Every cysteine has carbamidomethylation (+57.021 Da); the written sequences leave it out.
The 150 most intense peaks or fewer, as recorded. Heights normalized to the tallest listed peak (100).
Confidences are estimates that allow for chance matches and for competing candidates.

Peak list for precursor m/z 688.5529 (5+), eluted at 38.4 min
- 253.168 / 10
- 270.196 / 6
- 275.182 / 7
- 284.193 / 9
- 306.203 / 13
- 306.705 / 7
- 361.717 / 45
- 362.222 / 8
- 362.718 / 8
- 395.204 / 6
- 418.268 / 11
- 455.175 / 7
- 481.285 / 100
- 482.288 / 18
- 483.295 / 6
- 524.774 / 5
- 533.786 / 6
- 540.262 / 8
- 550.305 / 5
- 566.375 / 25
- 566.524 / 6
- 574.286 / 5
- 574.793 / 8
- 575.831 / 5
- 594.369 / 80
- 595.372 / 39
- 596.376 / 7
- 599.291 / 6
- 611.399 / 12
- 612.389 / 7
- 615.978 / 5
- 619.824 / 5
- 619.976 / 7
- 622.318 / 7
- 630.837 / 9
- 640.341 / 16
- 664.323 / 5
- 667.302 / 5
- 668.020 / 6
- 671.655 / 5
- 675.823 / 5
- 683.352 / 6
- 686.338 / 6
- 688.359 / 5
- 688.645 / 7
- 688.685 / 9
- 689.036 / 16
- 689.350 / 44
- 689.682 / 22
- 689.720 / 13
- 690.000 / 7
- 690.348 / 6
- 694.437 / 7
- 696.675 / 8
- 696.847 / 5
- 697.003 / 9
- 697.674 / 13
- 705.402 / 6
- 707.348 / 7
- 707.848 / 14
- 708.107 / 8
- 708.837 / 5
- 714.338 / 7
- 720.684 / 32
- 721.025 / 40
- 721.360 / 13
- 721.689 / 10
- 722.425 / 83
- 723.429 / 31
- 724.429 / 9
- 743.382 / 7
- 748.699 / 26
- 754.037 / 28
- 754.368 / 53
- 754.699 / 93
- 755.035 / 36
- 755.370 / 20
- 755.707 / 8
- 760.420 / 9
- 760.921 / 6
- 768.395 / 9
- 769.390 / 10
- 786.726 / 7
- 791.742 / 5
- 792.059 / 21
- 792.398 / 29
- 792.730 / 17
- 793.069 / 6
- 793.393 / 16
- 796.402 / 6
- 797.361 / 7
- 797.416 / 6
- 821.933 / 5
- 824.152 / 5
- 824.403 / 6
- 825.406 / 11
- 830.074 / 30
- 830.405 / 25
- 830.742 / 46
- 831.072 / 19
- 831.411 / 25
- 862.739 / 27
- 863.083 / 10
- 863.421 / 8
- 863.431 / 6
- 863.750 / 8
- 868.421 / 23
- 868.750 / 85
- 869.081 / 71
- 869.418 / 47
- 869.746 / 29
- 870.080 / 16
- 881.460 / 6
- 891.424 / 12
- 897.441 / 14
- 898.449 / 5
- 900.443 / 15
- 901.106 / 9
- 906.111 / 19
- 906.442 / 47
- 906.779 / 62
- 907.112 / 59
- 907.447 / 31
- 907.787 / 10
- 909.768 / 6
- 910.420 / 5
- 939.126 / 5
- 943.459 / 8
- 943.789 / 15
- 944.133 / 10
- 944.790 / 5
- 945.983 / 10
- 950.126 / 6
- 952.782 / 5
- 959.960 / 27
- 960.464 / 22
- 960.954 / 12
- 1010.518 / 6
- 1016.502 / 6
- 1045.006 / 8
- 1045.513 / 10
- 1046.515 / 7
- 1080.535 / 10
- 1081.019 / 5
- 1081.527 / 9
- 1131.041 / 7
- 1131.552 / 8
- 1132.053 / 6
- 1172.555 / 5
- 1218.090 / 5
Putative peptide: IRPNIQLDDITAGIHN(+0.98)NYELHLEQVEQHK (confidence 60%); else IRPNIQLDDITAGIHNN(+0.98)YELHLEQVEQHK (confidence 35%)
The site of the modification is ambiguous.
Peak assignments, assuming the first: 640.341 (y5), 768.395 (y6), 897.441 (y7), 1010.518 (y8), 574.286 (y9^2), 630.837 (y10^2), 891.424 (y14^2), 959.960 (y15^2), 1016.502 (y16^2), 1045.006 (y17^2), 1080.535 (y18^2), 720.684 (y18^3), 1131.041 (y19^2), 754.368 (y19^3), 792.059 (y20^3), 868.750 (y22^3), 906.442 (y23^3), 270.196 (b2), 481.285 (b4), 594.369 (b5), 722.425 (b6), 361.717 (b6^2), 418.268 (b7^2), 395.204 (y3-NH3), 622.318 (y10-NH3^2), 825.406 (y13-NH3^2), 253.168 (b2-NH3), 705.402 (b6-NH3), 524.774 (b9-NH3^2), 1081.019 (b19-H2O^2), 566.375 (a5), 694.437 (a6), 362.222 (b6^2 M+1), 482.288 (b4 M+1), 483.295 (b4 M+2), 595.372 (b5 M+1), 596.376 (b5 M+2), 721.025 (y18^3 M+1), 721.360 (y18^3 M+2), 721.689 (y18^3 M+3), 723.429 (b6 M+1), 724.429 (b6 M+2), 754.699 (y19^3 M+1), 755.035 (y19^3 M+2), 755.370 (y19^3 M+3), 792.398 (y20^3 M+1), 792.730 (y20^3 M+2), 793.069 (y20^3 M+3), 869.081 (y22^3 M+1), 869.418 (y22^3 M+2), 869.746 (y22^3 M+3), 898.449 (y7 M+1), 906.779 (y23^3 M+1), 907.112 (y23^3 M+2), 907.447 (y23^3 M+3), 960.464 (y15^2 M+1), 1045.513 (y17^2 M+1), 1081.527 (b19-H2O^2 M+1), 1131.552 (y19^2 M+1), 1132.053 (y19^2 M+2)

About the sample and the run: The biological source of the sample is Flavobacterium sp. F52. Recorded for this sample: strain: DSM2064 (UW101); material: whole cells; medium: minimal A medium with glucose. Proteins were subjected to digestion with trypsin. The mass spectrometer used for acquisition was Orbitrap Fusion.